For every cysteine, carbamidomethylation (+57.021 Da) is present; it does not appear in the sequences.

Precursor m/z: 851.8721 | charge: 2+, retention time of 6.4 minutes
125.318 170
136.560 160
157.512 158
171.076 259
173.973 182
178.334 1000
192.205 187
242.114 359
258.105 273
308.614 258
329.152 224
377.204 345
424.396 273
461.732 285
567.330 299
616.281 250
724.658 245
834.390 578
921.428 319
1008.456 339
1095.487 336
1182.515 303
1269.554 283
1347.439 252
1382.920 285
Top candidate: ASTSSSSSSSSNQQTEK
Confidence in the match: 0.90
Modified residues: none
Elemental formula: C63H107N21O34
Share of listed intensity explained: 40%
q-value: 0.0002
Taxon: Homo sapiens
Peak assignments: y3 = 377.20, y7 = 834.39, y8 = 921.43, y9 = 1008.46, y10 = 1095.49, y11 = 1182.52, y12 = 1269.55, b3-H2O = 242.11, b4-H2O = 329.15

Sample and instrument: Species sampled: Homo sapiens. Cleaved with trypsin. The instrument was Orbitrap Fusion Lumos, and the fragmentation method was HCD.